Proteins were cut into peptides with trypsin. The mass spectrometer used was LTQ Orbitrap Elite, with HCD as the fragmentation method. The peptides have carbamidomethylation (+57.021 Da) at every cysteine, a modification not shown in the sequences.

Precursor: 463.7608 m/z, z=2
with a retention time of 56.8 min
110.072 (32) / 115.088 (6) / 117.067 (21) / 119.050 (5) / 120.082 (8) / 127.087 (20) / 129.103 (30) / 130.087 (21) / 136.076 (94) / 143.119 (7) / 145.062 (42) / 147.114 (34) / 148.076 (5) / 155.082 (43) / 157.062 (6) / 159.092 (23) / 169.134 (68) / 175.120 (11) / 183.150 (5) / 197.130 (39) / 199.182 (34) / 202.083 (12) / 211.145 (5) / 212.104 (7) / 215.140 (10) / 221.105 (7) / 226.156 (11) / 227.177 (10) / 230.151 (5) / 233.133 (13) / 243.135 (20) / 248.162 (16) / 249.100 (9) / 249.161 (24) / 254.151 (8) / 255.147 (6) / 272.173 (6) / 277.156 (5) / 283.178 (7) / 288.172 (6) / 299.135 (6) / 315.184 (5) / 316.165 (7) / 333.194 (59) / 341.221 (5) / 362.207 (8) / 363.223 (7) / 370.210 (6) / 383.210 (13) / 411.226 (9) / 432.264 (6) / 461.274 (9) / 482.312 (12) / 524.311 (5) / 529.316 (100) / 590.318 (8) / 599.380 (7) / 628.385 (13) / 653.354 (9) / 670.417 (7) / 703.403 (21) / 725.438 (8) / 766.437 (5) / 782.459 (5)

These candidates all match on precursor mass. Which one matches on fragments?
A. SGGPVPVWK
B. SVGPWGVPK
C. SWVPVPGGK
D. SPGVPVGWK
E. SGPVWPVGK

Answer: A, SGGPVPVWK. The matched b and y ions number 11 for A, 1 for B, 1 for C, 2 for D and 3 for E.

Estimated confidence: very strong, 99%
Peak annotations: {"117.067": "a2", "129.103": "y1-H2O", "130.087": "y1-NH3", "145.062": "b2", "147.114": "y1", "159.092": "immonium W", "202.083": "b3", "212.104": "int GGP", "254.151": "int GPV", "299.135": "b4", "315.184": "y2-H2O", "316.165": "y2-NH3", "333.194": "y2", "363.223": "y6²⁺", "383.210": "int PVW", "432.264": "y3", "529.316": "y4", "628.385": "y5", "725.438": "y6", "782.459": "y7"}